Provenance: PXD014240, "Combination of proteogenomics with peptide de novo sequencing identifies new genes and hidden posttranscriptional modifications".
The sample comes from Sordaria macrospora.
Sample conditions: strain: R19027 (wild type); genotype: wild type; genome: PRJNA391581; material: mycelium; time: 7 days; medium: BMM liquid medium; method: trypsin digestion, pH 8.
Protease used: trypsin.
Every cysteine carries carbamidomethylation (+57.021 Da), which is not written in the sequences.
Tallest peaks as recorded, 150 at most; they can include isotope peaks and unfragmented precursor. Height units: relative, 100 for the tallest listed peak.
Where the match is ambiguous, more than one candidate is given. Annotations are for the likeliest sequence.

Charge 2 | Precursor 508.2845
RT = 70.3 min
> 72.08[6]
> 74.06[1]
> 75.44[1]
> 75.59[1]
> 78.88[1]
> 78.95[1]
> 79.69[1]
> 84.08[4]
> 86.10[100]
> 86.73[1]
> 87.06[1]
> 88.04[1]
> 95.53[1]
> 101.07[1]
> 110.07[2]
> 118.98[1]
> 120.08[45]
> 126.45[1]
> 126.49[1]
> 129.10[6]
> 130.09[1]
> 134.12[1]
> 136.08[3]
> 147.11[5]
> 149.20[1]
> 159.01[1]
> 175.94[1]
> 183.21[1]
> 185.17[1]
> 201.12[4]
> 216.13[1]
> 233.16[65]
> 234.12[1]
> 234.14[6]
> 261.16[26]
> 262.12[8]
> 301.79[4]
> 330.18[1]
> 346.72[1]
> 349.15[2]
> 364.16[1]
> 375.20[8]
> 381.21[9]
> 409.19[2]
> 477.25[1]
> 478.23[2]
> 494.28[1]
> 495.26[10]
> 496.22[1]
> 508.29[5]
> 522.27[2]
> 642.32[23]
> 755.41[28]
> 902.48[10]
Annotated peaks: [(147.11, "y1 +K"), (234.14, "y2 +S"), (381.21, "y3 +F"), (495.26, "y4 +N"), (642.32, "y5 +F"), (755.41, "y6 +I"), (902.48, "y7 +F"), (261.16, "b2 +IF"), (129.10, "y1-18"), (130.09, "y1-17"), (216.13, "y2-18"), (477.25, "y4-18"), (478.23, "y4-17"), (233.16, "a2"), (508.29, "precursor^2"), (234.12, "internal FN-28"), (262.12, "internal FN"), (349.15, "internal NFS"), (375.20, "internal IFN"), (409.19, "internal FNF"), (496.22, "internal FNFS"), (522.27, "internal FIFN"), (84.08, "K-17 immonium"), (86.10, "L/I immonium"), (87.06, "N immonium"), (120.08, "F immonium")]
Peptide candidates:
1. IFIFNFSK (very strong, 99%)
Modified residues: none | Molecular formula: C52H74N10O11 | Calculated monoisotopic mass: 1014.5539 Da | Bonds covered: 7 of 7 | Protein match: Uncharacterized protein (SMACR_07145, A0A8S8ZIV7) | Species: Sordaria macrospora | Order not shown by the fragments: none